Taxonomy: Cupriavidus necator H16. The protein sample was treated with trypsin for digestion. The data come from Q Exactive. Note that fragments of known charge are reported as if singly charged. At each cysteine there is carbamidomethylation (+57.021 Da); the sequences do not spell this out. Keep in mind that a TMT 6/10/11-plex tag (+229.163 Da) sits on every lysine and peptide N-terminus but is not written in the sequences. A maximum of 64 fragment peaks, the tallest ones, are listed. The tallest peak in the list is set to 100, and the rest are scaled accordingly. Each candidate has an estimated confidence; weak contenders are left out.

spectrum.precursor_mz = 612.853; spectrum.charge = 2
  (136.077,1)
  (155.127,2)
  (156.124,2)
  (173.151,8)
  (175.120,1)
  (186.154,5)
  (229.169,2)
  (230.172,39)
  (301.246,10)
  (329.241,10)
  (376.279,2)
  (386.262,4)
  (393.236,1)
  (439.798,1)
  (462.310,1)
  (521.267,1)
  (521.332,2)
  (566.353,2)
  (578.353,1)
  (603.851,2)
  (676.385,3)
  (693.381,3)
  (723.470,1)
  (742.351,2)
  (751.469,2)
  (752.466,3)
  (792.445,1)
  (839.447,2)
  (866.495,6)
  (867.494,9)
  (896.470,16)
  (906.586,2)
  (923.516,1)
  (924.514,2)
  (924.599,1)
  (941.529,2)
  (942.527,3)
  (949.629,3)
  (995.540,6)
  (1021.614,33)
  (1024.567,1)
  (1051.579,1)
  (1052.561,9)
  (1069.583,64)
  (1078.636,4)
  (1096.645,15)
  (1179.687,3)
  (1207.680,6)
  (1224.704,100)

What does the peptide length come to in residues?
Number of residues: 7.

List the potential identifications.
VGYKDGQ 0.99

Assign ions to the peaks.
136.077  Y immonium
230.172  whole tag
301.246  a_1
329.241  b_1
386.262  b_2
521.332  a_3
578.353  internal-GYK
603.851  precursor-H2O^2
676.385  y_4
693.381  internal-GYKD
839.447  y_5
896.470  y_6
906.586  b_4
1021.614  b_5
1078.636  b_6
1224.704  precursor